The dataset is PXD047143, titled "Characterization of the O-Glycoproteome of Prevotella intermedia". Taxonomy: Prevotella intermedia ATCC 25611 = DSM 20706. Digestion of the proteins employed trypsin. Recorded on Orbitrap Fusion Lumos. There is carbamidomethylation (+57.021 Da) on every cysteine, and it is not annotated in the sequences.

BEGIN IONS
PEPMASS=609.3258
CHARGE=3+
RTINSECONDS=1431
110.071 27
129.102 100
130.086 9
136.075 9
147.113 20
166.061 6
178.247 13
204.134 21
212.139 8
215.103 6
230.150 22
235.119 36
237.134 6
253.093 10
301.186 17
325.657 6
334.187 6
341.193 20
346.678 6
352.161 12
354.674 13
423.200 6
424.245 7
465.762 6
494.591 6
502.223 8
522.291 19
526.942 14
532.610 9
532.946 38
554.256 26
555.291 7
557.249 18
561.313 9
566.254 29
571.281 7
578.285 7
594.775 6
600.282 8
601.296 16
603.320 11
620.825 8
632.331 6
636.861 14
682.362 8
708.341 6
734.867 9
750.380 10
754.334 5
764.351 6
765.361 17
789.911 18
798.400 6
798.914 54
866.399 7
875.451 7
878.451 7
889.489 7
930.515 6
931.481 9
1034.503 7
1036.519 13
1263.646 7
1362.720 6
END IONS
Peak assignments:
| m/z | ion |
|---|---|
| 129.102 | y1-H2O |
| 798.914 | y15^2 |
| 532.946 | y15^3 |
| 110.071 | H immonium |
| 230.150 | b2 |
| 204.134 | y2 |
| 341.193 | y3 |
| 147.113 | y1 |
| 789.911 | y15-H2O^2 |
| 765.361 | y7 |
| 1036.519 | y10 |
| 354.674 | y6^2 |
| 352.161 | int VDH |
| 603.320 | prec-H2O^3 |
| 750.380 | y14^2 |
| 130.086 | y1-NH3 |
| 561.313 | int PHVNI |
| 212.139 | b2-H2O |
| 878.451 | y8 |
| 555.291 | y5 |
| 424.245 | b8^2 |
| 1263.646 | y12 |
| 334.187 | int PHV |
| 708.341 | y6 |
| 465.762 | b9-H2O^2 |
| 930.515 | b9-H2O |
| 1362.720 | y13 |
| 632.331 | y12^2 |
Peptide call: TKPHVNIGTIGH[Oxidation]VDHGK (70%) or other (30%)
Observed mass: 1824.956 Da